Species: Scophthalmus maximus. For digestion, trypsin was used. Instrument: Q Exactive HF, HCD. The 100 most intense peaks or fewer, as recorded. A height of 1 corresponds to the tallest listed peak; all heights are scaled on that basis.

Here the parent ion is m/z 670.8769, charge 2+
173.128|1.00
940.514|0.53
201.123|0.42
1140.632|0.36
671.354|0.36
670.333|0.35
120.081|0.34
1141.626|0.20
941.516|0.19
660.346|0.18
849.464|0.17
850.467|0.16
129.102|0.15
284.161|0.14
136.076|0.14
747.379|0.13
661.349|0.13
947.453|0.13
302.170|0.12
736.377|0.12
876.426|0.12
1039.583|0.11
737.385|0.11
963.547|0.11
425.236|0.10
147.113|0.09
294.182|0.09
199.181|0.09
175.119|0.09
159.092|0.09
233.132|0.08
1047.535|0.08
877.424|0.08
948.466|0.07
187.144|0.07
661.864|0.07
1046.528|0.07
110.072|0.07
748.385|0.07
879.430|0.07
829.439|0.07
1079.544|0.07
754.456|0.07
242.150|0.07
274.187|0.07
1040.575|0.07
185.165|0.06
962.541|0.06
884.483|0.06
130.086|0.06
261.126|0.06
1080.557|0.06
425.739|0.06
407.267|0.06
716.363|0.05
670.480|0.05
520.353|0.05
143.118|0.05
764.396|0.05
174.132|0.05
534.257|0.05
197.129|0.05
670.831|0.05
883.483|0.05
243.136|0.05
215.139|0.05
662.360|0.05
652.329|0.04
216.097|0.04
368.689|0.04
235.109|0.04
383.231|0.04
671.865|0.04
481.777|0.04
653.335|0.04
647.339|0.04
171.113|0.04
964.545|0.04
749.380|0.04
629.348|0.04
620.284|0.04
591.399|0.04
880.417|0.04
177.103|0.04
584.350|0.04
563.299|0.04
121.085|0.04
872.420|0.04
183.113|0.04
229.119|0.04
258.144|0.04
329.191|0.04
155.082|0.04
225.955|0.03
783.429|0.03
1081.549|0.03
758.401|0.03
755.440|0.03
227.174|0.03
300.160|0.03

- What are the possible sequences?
  TVTVGEYALLFK (0.99)

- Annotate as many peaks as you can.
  [(120.081, "F immonium"), (121.085, "F immonium iso1"), (129.102, "y1-18"), (130.086, "y1-17"), (136.076, "Y immonium"), (147.113, "y1"), (173.128, "a2"), (174.132, "a2 iso1"), (183.113, "b2-18"), (199.181, "int. LL-28"), (201.123, "b2"), (227.174, "int. LL"), (235.109, "int. YA"), (258.144, "int. TVG"), (284.161, "b3-18"), (294.182, "y2"), (302.170, "b3"), (383.231, "b4-18"), (407.267, "y3"), (520.353, "y4"), (754.456, "y6"), (940.514, "y8"), (941.516, "y8 iso1"), (1039.583, "y9"), (1140.632, "y10"), (1141.626, "y10 iso1")]
Probable co-eluting peptide: HQPPYLLLVAESPSFPGR (3+, m/z 670.03): y1 175.119, y3 329.191, y5 563.299, y6 660.346, b6 736.377, y7 747.379, b7 849.464, y8 876.426, y9 947.453, b8 962.541, y10 1046.528